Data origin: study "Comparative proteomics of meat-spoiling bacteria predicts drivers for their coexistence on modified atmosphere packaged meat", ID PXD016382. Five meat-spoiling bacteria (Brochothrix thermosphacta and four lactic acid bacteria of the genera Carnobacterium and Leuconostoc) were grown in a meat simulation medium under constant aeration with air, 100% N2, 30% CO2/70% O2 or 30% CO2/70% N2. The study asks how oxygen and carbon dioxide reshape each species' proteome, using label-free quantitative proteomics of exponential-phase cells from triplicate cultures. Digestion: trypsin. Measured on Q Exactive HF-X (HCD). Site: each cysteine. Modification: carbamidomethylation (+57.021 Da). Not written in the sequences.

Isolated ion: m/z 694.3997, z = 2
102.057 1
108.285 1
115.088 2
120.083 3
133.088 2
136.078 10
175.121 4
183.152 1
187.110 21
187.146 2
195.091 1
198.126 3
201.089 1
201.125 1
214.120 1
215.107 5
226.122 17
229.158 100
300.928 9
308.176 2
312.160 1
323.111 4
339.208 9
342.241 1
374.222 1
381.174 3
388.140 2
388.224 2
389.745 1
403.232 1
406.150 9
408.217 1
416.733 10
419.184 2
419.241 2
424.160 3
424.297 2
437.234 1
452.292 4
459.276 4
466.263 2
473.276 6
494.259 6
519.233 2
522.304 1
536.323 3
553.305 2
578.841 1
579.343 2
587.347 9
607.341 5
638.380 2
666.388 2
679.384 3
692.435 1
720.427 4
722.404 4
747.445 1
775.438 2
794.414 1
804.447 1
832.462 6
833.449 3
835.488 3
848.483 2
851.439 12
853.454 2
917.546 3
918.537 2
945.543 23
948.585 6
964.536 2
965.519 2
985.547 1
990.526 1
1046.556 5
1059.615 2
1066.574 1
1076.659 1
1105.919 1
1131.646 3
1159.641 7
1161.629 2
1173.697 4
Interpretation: DVPQLIWHGLPL
Est. probability: 0.99
Error: +13.6 ppm
Explained intensity: 56%
Backbone bonds with an ion: 8 of 11
From protein: Pyruvate dehydrogenase E1 component subunit alpha (pdhA, A0A1D2LH44)
Position in protein: 107-118
Protein's organism: Brochothrix thermosphacta
Measured neutral mass: 1386.785 Da
Specificity: one end was not made by the enzyme
Order not shown by the fragments: D1-V2, H8-G9, P11-L12
What each peak is: {"a2": 187.110, "internal HG": 195.091, "internal PQ-CO": 198.126, "b2": 215.107, "internal PQ": 226.122, "y2": 229.158, "internal HGL": 308.176, "b3": 312.160, "internal PQL": 339.208, "y3": 342.241, "internal WHG": 381.174, "internal IWH": 437.234, "internal PQLI": 452.292, "internal IWHG": 494.259, "y5": 536.323, "b5": 553.305, "y10-NH3²⁺": 578.841, "y10²⁺": 587.347, "b6": 666.388, "y6": 722.404, "internal PQLIWH": 775.438, "y7": 835.488, "y8": 948.585, "b9": 1046.556, "y9-NH3": 1059.615, "y9": 1076.659, "a10": 1131.646, "b10": 1159.641, "y10": 1173.697}